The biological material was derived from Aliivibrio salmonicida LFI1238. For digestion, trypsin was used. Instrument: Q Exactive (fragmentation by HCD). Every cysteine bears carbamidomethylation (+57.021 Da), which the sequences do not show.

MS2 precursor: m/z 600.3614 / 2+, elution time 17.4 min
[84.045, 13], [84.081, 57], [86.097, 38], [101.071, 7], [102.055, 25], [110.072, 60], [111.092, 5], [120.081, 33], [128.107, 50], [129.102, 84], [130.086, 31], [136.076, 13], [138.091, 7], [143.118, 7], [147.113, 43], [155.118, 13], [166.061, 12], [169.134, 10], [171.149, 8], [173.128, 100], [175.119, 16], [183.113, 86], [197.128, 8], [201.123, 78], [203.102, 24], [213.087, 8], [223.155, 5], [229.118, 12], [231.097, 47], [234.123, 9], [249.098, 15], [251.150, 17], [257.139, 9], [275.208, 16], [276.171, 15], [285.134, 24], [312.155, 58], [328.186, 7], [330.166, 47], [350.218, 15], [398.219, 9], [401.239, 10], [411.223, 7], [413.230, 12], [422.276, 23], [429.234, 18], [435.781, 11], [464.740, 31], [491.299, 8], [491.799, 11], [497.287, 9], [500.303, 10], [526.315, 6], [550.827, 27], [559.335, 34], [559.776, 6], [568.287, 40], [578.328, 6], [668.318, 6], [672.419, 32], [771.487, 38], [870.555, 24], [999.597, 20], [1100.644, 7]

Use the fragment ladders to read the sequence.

At charge 2+, a precursor m/z of 600.3614 gives a neutral mass of 1198.708 Da.

We read the y series from the C-terminus, starting from water plus a proton (19.018):
y1 147.113: +128.095 = K
y2 275.208: +128.095 = K
y3 422.276: +147.068 = F
y4 559.335: +137.059 = H
y5 672.419: +113.084 = L/I
y6 771.487: +99.068 = V
y7 870.555: +99.068 = V
y8 999.597: +129.042 = E
y9 1100.644: +101.047 = T
Subtracting the last y ion from MH+: 99.07 = V

In the b series, reading runs from the N-terminus and begins at a proton (1.007):
b2 201.123: +200.116 = possibly L/I + S, or T + V (order not shown)
b3 330.166: +129.043 = E
b4 429.234: +99.068 = V

It matches VTEVVIHFKK, which is 1198.707 Da by calculation. Note that the steps do not separate L from I.

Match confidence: 99%
Peak labels:
mz,ion
173.128,a2+
183.113,b2-H2O+
129.102,y1-H2O+
201.123,b2+
110.072,immonium H
312.155,b3-H2O+
84.081,immonium K-NH3
231.097,int TE
330.166,b3+
147.113,y1+
86.097,immonium L/I
771.487,y6+
559.335,y4+
120.081,immonium F
672.419,y5+
130.086,y1-NH3+
550.827,y9++
102.055,immonium E
285.134,int HF
203.102,int TE-CO
870.555,y7+
422.276,y3+
999.597,y8+
429.234,b4+
251.150,int IH
275.208,y2+
350.218,int VIH
276.171,int FK
84.045,immonium E-H2O
413.230,int HFK
229.118,int EV
435.781,y7++
500.303,y8++
401.239,a4+
497.287,int VIHF
398.219,int IHF
257.139,int HF-CO
213.087,int TE-H2O
491.299,y8-H2O++
411.223,b4-H2O+
1100.644,y9+
328.186,int EVV
526.315,int IHFK
223.155,int IH-CO